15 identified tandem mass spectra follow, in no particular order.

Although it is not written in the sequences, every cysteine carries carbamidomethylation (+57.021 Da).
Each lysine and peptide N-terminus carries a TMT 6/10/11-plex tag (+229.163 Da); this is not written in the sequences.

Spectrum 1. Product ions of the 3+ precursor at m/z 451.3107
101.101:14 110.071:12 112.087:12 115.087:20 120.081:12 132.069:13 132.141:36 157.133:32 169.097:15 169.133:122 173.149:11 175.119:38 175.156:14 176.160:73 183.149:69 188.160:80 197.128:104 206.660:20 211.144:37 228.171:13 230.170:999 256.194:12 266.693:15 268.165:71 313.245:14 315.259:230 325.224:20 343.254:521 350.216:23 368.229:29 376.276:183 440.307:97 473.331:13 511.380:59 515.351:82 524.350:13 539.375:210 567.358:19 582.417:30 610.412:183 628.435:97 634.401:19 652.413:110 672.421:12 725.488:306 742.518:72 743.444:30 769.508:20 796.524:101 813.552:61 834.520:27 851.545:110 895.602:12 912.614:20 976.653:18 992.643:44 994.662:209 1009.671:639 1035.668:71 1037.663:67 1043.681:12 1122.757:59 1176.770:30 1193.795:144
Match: LPVAPLRK (high)
Backbone bonds with an ion: 6 of 7 | Measured neutral mass: 1350.910 Da | Order not fixed by the main ion series: P5-L6
Assignments: 112.087 imm(R-NH3) | 169.097 int AP | 169.133 int PV-CO | 183.149 int PL-CO | 197.128 int PV | 211.144 int PL | 230.170 intact tag | 266.693 y2^2+ | 268.165 int PVA | 315.259 a1 | 343.254 b1 | 376.276 y1 | 440.307 b2 | 511.380 a3 | 515.351 y2-NH3 | 539.375 b3 | 582.417 a4 | 610.412 b4 | 628.435 y3-NH3 | 634.401 int PVAPLR | 725.488 y4-NH3 | 742.518 y4 | 796.524 y5-NH3 | 813.552 y5 | 895.602 y6-NH3 | 912.614 y6 | 976.653 b7 | 992.643 y7-NH3 | 1009.671 y7

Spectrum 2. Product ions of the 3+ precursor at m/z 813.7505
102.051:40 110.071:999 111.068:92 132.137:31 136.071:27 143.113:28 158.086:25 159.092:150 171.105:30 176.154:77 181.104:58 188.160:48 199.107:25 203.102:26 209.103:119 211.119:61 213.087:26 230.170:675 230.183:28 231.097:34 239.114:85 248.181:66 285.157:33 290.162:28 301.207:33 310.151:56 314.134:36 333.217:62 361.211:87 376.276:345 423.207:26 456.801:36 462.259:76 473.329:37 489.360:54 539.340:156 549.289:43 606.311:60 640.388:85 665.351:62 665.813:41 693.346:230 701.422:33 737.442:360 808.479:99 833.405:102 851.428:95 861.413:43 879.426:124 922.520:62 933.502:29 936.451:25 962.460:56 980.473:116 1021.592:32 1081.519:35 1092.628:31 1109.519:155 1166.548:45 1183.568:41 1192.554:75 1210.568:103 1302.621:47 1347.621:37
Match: MTSGSWTETHAVNAPTYK (high)
Backbone bonds with an ion: 17 of 17 | Measured neutral mass: 2438.230 Da | Order not fixed by the main ion series: none
Assignments: 110.071 imm(H) | 159.092 imm(W) | 199.107 int PT | 203.102 int TE-CO | 209.103 int HA | 211.119 int TH-CO | 213.087 int TE-H2O | 230.170 intact tag | 231.097 int TE | 239.114 int TH | 285.157 int AVN | 310.151 int THA | 333.217 a1 | 361.211 b1 | 376.276 y1 | 462.259 b2 | 539.340 y2 | 549.289 b3 | 606.311 b4 | 640.388 y3 | 665.351 a5 | 693.346 b5 | 737.442 y4 | 808.479 y5 | 851.428 a6 | 861.413 b6-H2O | 879.426 b6 | 922.520 y6 | 962.460 b7-H2O | 980.473 b7 | 1021.592 y7 | 1081.519 a8 | 1092.628 y8 | 1109.519 b8 | 1192.554 b9-H2O | 1210.568 b9 | 1347.621 b10

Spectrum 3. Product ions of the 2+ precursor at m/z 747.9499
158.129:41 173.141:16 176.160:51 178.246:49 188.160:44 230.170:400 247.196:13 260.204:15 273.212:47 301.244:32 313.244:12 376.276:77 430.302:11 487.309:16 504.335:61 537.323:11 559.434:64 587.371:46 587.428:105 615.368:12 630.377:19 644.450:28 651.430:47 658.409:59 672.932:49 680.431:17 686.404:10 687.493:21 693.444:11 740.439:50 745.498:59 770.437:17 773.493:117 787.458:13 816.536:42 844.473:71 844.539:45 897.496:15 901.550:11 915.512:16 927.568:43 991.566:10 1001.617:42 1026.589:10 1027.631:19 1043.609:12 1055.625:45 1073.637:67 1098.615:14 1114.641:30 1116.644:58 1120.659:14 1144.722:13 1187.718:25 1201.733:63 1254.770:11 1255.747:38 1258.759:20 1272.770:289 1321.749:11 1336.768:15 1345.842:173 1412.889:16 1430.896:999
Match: KGEAM(+15.99)QK (fairly high)
Backbone bonds with an ion: 5 of 6 | Measured neutral mass: 1493.885 Da | Order not fixed by the main ion series: A4-M5
Assignments: 230.170 intact tag | 376.276 y1 | 487.309 y2-NH3 | 504.335 y2 | 559.434 a1 | 587.371 y3-CH4SO | 587.428 b1 | 644.450 b2 | 658.409 y4-CH4SO | 745.498 a3 | 773.493 b3 | 844.473 y6-CH4SO | 927.568 b5-CH4SO | 991.566 b5 | 1055.625 b6-CH4SO

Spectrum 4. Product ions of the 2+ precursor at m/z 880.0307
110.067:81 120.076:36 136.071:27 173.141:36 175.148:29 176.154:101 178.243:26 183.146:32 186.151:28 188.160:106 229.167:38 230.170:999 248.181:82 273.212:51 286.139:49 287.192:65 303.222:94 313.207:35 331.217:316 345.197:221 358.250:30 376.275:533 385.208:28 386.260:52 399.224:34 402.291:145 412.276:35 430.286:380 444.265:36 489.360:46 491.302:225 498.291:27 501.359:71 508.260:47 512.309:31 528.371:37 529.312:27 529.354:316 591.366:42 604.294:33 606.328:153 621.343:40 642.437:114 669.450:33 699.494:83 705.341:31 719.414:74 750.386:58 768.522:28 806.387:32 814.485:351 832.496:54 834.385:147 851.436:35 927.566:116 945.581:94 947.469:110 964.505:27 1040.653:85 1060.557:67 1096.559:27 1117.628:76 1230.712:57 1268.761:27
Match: TVVLGDLLIDDK (high)
Backbone bonds with an ion: 10 of 11 | Measured neutral mass: 1758.047 Da | Order not fixed by the main ion series: G5-D6
Assignments: 230.170 intact tag | 286.139 int LGD | 303.222 a1 | 331.217 b1 | 376.275 y1 | 385.208 int VLGD | 399.224 int LGDL | 402.291 a2 | 412.276 b2-H2O | 430.286 b2 | 491.302 y2 | 501.359 a3 | 529.354 b3 | 606.328 y3 | 642.437 b4 | 719.414 y4 | 814.485 b6 | 832.496 y5 | 927.566 b7 | 945.581 y6 | 1040.653 b8 | 1117.628 y8 | 1230.712 y9 | 1268.761 b10

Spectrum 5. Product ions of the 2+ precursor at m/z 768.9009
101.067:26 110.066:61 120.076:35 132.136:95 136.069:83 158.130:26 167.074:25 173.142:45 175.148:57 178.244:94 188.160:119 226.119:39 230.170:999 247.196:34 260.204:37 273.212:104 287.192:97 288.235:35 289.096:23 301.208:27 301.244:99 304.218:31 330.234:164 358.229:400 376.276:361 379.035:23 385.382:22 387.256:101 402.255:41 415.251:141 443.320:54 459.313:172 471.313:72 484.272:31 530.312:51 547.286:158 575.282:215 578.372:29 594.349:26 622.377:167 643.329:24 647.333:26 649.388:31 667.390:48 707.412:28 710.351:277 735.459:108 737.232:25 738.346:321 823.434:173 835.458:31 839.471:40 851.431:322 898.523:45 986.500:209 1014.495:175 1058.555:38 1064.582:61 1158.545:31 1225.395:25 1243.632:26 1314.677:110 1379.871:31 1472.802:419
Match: GQCYLYM(+15.99)K (high)
Backbone bonds with an ion: 7 of 7 | Measured neutral mass: 1535.787 Da | Order not fixed by the main ion series: none
Assignments: 230.170 intact tag | 287.192 b1 | 376.276 y1 | 387.256 a2 | 415.251 b2 | 459.313 y2-CH4SO | 547.286 a3 | 575.282 b3 | 622.377 y3-CH4SO | 710.351 a4 | 735.459 y4-CH4SO | 738.346 b4 | 823.434 a5 | 851.431 b5 | 898.523 y5-CH4SO | 986.500 a6 | 1014.495 b6 | 1058.555 y6-CH4SO

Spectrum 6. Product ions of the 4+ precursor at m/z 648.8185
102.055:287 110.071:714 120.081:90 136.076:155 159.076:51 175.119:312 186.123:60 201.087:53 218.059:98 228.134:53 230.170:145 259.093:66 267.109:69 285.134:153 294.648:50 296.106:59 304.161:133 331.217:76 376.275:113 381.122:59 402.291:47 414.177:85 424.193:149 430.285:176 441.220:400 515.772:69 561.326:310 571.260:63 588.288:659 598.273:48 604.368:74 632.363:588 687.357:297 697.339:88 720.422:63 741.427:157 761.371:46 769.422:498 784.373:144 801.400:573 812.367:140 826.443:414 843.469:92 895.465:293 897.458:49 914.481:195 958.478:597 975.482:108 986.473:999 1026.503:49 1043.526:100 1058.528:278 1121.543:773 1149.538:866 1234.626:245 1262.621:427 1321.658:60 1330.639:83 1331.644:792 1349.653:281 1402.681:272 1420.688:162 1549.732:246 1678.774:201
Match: TVMAHGCYLSAEELNVFHER (high)
Backbone bonds with an ion: 19 of 19 | Measured neutral mass: 2591.245 Da | Order not fixed by the main ion series: none
Assignments: 102.055 imm(E) | 110.071 imm(H) | 120.081 imm(F) | 136.076 imm(Y) | 159.076 int SA | 175.119 y1 | 201.087 int AE | 218.059 int GC | 228.134 int LN | 230.170 intact tag | 259.093 int EE | 267.109 int HE | 285.134 int FH | 294.648 y4^2+ | 304.161 y2 | 331.217 b1 | 381.122 int GCY | 402.291 a2 | 414.177 int FHE | 424.193 y3-NH3 | 430.285 b2 | 441.220 y3 | 561.326 b3 | 571.260 y4-NH3 | 588.288 y4 | 604.368 a4 | 632.363 b4 | 687.357 y5 | 741.427 a5 | 769.422 b5 | 784.373 y6-NH3 | 801.400 y6 | 826.443 b6 | 897.458 y7-NH3 | 914.481 y7 | 958.478 a7 | 986.473 b7 | 1026.503 y8-NH3 | 1043.526 y8 | 1121.543 a8 | 1149.538 b8 | 1234.626 a9 | 1262.621 b9 | 1321.658 a10 | 1330.639 y11 | 1331.644 b10-H2O | 1349.653 b10 | 1402.681 b11-H2O | 1420.688 b11 | 1549.732 b12 | 1678.774 b13

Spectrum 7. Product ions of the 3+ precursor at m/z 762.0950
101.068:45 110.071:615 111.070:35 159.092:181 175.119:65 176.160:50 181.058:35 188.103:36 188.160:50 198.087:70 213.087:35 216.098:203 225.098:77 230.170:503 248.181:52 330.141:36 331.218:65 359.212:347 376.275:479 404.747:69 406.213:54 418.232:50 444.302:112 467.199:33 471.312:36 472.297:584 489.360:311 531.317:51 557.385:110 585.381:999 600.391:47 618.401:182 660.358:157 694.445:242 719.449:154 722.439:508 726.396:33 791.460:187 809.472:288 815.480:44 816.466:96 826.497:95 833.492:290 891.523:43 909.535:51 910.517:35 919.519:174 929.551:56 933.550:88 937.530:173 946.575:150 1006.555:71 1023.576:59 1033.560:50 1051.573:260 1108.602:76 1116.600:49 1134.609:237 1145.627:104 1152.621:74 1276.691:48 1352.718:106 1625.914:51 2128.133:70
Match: ELLHSQNTWLNTELK (high)
Backbone bonds with an ion: 14 of 14 | Measured neutral mass: 2283.263 Da | Order not fixed by the main ion series: none
Assignments: 110.071 imm(H) | 159.092 imm(W) | 188.103 int SQ-CO | 198.087 int SQ-H2O | 216.098 int SQ | 225.098 int HS | 230.170 intact tag | 330.141 int SQN | 331.218 a1 | 359.212 b1 | 376.275 y1 | 444.302 a2 | 467.199 int HSQN | 472.297 b2 | 489.360 y2 | 557.385 a3 | 585.381 b3 | 600.391 y3-H2O | 618.401 y3 | 694.445 a4 | 719.449 y4 | 722.439 b4 | 726.396 b10^2+ | 791.460 b5-H2O | 809.472 b5 | 815.480 y5-H2O | 816.466 y5-NH3 | 833.492 y5 | 909.535 a6 | 919.519 b6-H2O | 929.551 y6-NH3 | 937.530 b6 | 946.575 y6 | 1023.576 a7 | 1033.560 b7-H2O | 1051.573 b7 | 1134.609 b8-H2O | 1152.621 b8

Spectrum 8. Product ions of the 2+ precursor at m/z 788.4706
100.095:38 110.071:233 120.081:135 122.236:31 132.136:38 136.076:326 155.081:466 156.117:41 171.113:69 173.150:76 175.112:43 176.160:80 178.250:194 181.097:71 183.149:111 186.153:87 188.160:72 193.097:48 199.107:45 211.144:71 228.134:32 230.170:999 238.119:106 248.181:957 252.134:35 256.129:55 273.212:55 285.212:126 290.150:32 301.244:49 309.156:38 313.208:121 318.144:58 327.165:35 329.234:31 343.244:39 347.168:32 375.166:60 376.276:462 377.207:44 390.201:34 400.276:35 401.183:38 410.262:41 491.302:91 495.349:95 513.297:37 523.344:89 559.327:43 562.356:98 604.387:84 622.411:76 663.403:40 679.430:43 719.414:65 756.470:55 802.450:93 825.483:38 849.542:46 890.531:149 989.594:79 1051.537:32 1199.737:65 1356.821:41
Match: M(+15.99)PIVGLGTWK (fairly high)
Backbone bonds with an ion: 6 of 9 | Measured neutral mass: 1574.927 Da | Order not fixed by the main ion series: P2-I3, G5-G7
Assignments: 230.170 intact tag | 376.276 y1 | 377.207 b1 | 410.262 b2-CH4SO | 523.344 b3-CH4SO | 562.356 y2 | 622.411 b4-CH4SO | 663.403 y3 | 679.430 b5-CH4SO | 756.470 prec-CH4SO^2+ | 849.542 b7-CH4SO | 890.531 y6 | 989.594 y7 | 1199.737 y9

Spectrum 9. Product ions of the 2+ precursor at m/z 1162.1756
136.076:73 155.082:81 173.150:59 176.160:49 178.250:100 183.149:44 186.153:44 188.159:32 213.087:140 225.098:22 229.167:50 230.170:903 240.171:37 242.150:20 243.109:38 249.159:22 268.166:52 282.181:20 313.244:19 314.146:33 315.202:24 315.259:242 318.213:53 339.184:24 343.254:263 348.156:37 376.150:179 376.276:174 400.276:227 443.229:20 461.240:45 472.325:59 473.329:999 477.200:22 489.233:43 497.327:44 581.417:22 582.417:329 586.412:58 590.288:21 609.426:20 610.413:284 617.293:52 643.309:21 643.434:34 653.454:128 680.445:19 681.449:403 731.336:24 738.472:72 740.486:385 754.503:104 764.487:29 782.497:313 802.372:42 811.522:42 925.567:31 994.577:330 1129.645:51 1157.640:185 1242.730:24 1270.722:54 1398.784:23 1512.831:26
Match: IGPIATPDYIQNAPGLPK (high)
Backbone bonds with an ion: 16 of 17 | Measured neutral mass: 2322.337 Da | Order not fixed by the main ion series: P7-D8
Assignments: 136.076 imm(Y) | 155.082 int GP | 213.087 int PD | 230.170 intact tag | 242.150 int IQ | 243.109 int QN | 268.166 int GPI | 282.181 int PIA | 314.146 int QNA | 315.259 a1 | 343.254 b1 | 376.150 int PDY | 376.276 y1 | 400.276 b2 | 473.329 y2 | 477.200 int TPDY | 489.233 int PDYI | 497.327 b3 | 582.417 a4 | 586.412 y3 | 610.413 b4 | 617.293 int PDYIQ | 643.434 y4 | 653.454 a5 | 681.449 b5 | 731.336 int PDYIQN | 740.486 y5 | 754.503 a6 | 764.487 b6-H2O | 782.497 b6 | 811.522 y6 | 925.567 y7 | 994.577 b8 | 1129.645 a9 | 1157.640 b9 | 1242.730 a10 | 1270.722 b10 | 1398.784 b11 | 1512.831 b12

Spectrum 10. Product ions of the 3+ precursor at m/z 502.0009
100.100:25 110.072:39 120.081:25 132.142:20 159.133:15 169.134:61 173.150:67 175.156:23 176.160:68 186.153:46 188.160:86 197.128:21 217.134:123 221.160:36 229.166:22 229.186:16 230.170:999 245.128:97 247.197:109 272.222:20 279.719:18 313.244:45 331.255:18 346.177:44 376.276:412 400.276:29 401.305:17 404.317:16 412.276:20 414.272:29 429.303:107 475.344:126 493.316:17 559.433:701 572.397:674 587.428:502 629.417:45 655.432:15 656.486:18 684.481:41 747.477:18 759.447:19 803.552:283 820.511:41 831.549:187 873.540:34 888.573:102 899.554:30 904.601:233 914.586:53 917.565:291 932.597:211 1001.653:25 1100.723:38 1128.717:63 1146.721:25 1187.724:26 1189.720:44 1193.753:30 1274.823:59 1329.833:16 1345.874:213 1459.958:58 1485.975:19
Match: KPFTPVK (high)
Backbone bonds with an ion: 6 of 6 | Measured neutral mass: 1502.981 Da | Order not fixed by the main ion series: none
Assignments: 120.081 imm(F) | 169.134 int PV-CO | 197.128 int PV | 217.134 int PF-CO | 230.170 intact tag | 245.128 int PF | 346.177 int PFT | 376.276 y1 | 475.344 y2 | 559.433 a1 | 572.397 y3 | 587.428 b1 | 655.432 y4-H2O | 656.486 a2 | 684.481 b2 | 803.552 a3 | 820.511 y5 | 831.549 b3 | 899.554 y6-H2O | 904.601 a4 | 914.586 b4-H2O | 917.565 y6 | 932.597 b4 | 1100.723 a6 | 1128.717 b6

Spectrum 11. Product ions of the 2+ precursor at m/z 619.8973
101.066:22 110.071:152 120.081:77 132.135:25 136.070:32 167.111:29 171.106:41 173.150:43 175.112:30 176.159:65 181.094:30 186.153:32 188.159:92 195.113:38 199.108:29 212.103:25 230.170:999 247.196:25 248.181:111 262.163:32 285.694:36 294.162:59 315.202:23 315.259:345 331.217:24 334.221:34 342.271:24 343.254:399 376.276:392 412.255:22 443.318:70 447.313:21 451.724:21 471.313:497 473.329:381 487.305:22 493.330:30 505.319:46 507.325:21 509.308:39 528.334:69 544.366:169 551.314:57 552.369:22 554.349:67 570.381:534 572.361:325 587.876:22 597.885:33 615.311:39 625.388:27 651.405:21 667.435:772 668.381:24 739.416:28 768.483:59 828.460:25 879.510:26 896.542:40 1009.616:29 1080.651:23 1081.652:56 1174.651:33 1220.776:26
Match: IQTPPPK (high)
Backbone bonds with an ion: 6 of 6 | Measured neutral mass: 1237.780 Da | Order not fixed by the main ion series: none
Assignments: 195.113 int PP | 199.108 int TP | 230.170 intact tag | 315.259 a1 | 334.221 y4^2+ | 343.254 b1 | 376.276 y1 | 443.318 a2 | 471.313 b2 | 473.329 y2 | 544.366 a3 | 552.369 y3-H2O | 554.349 b3-H2O | 570.381 y3 | 572.361 b3 | 651.405 b4-H2O | 667.435 y4 | 768.483 y5 | 879.510 y6-NH3 | 896.542 y6

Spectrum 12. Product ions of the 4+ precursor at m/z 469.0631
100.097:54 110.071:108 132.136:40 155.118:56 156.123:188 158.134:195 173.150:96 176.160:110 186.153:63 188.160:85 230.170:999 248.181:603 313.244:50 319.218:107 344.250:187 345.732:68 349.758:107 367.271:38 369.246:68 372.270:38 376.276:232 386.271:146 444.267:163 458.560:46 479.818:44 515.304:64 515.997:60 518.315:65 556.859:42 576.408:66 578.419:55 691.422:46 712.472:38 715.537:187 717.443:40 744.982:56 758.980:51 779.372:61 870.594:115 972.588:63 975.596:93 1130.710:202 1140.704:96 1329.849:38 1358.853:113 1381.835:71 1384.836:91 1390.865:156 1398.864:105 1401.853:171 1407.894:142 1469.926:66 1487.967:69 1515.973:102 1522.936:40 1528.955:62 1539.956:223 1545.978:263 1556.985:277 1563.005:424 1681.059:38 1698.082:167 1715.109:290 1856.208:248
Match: RKPYHKK (fairly high)
Backbone bonds with an ion: 5 of 6 | Measured neutral mass: 1872.223 Da | Order not fixed by the main ion series: P3-Y4
Assignments: 110.071 imm(H) | 230.170 intact tag | 367.271 y2^2+ | 372.270 b2^2+ | 376.276 y1 | 386.271 b1 | 715.537 a2 | 870.594 y3 | 1130.710 y5 | 1140.704 b5 | 1487.967 y6

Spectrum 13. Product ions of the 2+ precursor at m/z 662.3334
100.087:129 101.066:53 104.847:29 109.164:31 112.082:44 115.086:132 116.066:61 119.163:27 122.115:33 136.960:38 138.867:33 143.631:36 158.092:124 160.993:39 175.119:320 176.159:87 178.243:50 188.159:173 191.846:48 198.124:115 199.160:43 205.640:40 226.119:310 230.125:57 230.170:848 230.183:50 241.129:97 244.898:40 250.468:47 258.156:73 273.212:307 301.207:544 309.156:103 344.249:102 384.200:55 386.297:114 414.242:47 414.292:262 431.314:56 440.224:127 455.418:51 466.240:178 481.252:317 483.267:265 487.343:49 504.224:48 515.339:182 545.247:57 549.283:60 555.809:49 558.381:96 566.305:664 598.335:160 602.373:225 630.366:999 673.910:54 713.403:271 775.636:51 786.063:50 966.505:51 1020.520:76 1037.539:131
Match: ALTDM(+15.99)PQM(+15.99)R (high)
Backbone bonds with an ion: 5 of 8 | Measured neutral mass: 1322.652 Da | Order not fixed by the main ion series: M5-M8
Assignments: 158.092 y1-NH3 | 175.119 y1 | 230.170 intact tag | 258.156 y2-CH4SO | 273.212 a1 | 301.207 b1 | 386.297 a2 | 414.292 b2 | 483.267 y4-CH4SO | 487.343 a3 | 515.339 b3 | 602.373 a4 | 630.366 b4 | 713.403 b5-CH4SO

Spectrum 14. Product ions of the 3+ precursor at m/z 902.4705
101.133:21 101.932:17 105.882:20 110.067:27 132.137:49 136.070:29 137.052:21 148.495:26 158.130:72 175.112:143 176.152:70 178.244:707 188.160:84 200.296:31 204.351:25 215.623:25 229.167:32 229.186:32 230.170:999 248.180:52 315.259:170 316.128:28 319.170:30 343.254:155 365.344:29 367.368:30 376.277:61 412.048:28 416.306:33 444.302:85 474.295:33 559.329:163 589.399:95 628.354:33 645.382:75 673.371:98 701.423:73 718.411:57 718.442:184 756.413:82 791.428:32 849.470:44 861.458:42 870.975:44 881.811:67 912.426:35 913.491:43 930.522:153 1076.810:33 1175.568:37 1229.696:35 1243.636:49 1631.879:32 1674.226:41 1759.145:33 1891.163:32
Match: ITDNM(+15.99)FCAGYKPDEGKR (fairly high)
Backbone bonds with an ion: 7 of 16 | Measured neutral mass: 2704.390 Da | Order not fixed by the main ion series: M5-K11, P12-D13, G15-R17
Assignments: 230.170 intact tag | 315.259 a1 | 343.254 b1 | 416.306 a2 | 444.302 b2 | 559.329 b3 | 589.399 y3 | 645.382 a4 | 673.371 b4 | 718.442 y4 | 756.413 b5-CH4SO | 861.458 y11-NH3^2+ | 913.491 y6-NH3 | 930.522 y6

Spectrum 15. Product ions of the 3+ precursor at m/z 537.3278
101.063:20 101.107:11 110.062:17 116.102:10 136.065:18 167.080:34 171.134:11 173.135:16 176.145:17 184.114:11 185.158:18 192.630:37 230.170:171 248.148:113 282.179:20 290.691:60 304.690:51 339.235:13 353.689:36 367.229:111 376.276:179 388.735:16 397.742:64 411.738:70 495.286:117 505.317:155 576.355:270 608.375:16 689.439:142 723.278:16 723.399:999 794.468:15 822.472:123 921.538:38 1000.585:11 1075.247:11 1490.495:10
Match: HQLDVVIAEK (high)
Backbone bonds with an ion: 9 of 9 | Measured neutral mass: 1608.962 Da | Order not fixed by the main ion series: none
Assignments: 230.170 intact tag | 248.148 b2^2+ | 304.690 b3^2+ | 339.235 a1 | 353.689 b4-NH3^2+ | 367.229 b1 | 376.276 y1 | 411.738 b5^2+ | 495.286 b2 | 505.317 y2 | 576.355 y3 | 608.375 b3 | 689.439 y4 | 723.399 b4 | 794.468 a5 | 822.472 b5 | 921.538 b6

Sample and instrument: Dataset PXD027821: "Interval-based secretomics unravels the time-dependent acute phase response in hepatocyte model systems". The biological material was derived from Homo sapiens. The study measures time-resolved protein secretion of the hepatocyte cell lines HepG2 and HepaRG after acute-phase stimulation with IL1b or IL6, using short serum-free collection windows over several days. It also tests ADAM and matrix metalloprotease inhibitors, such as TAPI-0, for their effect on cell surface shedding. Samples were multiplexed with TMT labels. Proteins were subjected to digestion with trypsin. Data were collected on Q Exactive.